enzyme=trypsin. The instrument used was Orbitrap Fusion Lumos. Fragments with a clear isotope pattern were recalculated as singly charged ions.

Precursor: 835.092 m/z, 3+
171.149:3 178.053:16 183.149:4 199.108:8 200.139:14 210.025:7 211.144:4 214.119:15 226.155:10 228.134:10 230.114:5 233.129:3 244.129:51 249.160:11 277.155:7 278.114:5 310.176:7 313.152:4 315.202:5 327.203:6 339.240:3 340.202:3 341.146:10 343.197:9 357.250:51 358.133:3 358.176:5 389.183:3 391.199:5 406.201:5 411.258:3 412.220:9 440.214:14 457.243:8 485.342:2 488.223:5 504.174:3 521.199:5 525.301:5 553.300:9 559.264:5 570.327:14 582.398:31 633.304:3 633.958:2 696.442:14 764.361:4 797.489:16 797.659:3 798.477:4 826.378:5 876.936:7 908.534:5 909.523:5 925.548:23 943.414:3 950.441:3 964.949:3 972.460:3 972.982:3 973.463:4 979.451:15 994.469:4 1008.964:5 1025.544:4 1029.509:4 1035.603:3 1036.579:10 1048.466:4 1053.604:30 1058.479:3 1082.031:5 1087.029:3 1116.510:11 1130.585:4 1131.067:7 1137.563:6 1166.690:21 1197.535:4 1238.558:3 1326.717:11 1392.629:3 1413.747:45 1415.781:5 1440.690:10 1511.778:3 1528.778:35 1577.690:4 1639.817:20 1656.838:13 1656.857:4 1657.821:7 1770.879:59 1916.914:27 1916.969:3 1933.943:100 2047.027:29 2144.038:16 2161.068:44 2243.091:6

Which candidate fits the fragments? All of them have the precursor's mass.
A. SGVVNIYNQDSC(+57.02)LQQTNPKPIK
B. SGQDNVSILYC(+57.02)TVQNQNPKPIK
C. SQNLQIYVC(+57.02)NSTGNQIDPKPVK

Answer: A (SGVVNIYNQDSC(+57.02)LQQTNPKPIK).

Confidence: confident, 99%
Labelled peaks: 183.149 int. PI-CO, 200.139 int. NI-CO, 211.144 int. PI, 214.119 int. VN, 226.155 int. PK, 228.134 int. NI, 230.114 int. QT, 244.129 b3, 249.160 int. IY-CO, 277.155 int. IY, 278.114 int. YN, 313.152 int. TNP, 315.202 a4, 327.203 int. VNI, 339.240 y3-H2O, 343.197 b4, 357.250 y3, 358.133 int. NQD, 391.199 int. NIY, 440.214 b5-NH3, 457.243 b5, 485.342 y4, 521.199 int. YNQD, 553.300 b6-NH3, 570.327 b6, 582.398 y5, 696.442 y6, 797.489 y7, 876.936 y15-H2O^2, 925.548 y8, 1035.603 y9-H2O, 1036.579 y9-NH3, 1053.604 y9, 1130.585 y19^2, 1166.690 y10, 1326.717 y11, 1413.747 y12, 1528.778 y13, 1639.817 y14-NH3, 1656.838 y14, 1770.879 y15, 1916.914 y16-NH3, 1933.943 y16, 2047.027 y17, 2144.038 y18-NH3, 2161.068 y18